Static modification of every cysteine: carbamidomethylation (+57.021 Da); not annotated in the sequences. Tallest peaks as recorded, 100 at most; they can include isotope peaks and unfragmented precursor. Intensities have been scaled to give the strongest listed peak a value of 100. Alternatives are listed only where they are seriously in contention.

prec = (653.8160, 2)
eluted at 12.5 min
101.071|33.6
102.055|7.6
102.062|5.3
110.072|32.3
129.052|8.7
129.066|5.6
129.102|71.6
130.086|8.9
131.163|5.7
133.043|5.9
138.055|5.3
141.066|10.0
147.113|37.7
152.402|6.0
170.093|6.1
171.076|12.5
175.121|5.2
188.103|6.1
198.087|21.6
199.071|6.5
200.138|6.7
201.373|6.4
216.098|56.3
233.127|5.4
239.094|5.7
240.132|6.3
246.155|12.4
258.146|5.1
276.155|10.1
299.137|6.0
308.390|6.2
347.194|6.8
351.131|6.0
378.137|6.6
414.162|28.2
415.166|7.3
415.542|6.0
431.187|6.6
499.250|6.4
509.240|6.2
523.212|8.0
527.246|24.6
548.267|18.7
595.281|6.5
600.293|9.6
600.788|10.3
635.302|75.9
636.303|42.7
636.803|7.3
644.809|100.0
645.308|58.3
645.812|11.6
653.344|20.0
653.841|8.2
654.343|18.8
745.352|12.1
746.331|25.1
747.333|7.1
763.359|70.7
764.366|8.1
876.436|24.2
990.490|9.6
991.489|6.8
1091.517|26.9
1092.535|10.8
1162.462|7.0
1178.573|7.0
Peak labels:
147.113,y1 +K
276.155,y2 +E
347.194,y3 +A
548.267,y5 +SN
635.302,y6 +S
763.359,y7 +Q
876.436,y8 +L
990.490,y9 +N
1091.517,y10 +T
1178.573,y11 +S
216.098,b2 +QS
431.187,b4 +TN
129.102,y1-H2O
130.086,y1-NH3
258.146,y2-H2O
745.352,y7-H2O
746.331,y7-NH3
198.087,b2-H2O
199.071,b2-NH3
299.137,b3-H2O
414.162,b4-NH3
527.246,b5-NH3
101.071,a1
188.103,a2
644.809,parent-H2O²⁺
102.055,imm. E
415.166,b4-NH3 iso1
636.303,y6 iso1
645.308,parent-H2O²⁺ iso1
645.812,parent-H2O²⁺ iso2
747.333,y7-NH3 iso1
764.366,y7 iso1
991.489,y9 iso1
Rank 1: QSTNLQSSNAEK - high, 99%
Modifications: none; Formula: C51H87N17O23; Theoretical neutral mass: 1305.6161 Da; Bond coverage: 10 of 11; Protein: Coiled-coil protein (GL50803_003409, A8BCK3); Protein positions: 308-319; Species: Giardia intestinalis; Observed mass: 1305.617 Da; Order taken from the database: S8-N9

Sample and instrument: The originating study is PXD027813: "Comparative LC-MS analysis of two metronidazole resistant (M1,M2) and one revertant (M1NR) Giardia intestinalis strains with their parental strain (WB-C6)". organism=Giardia lamblia ATCC 50803. Trophozoites grown to 80% confluence in TYI-S-33, PBS-washed pellets lysed in octyl glucopyranoside/6 M urea, reduced, alkylated, on-filter trypsin digest; label-free 150 min C18 reversed-phase gradient on Q Exactive Plus Orbitrap. Experimental condition: material: trophozoite cells; medium: TYI-S-33; strain: WB-C6; genotype: parental, metronidazole sensitive. Peptides were produced with trypsin as the protease. The spectra come from Q Exactive Plus, and fragmentation was by HCD.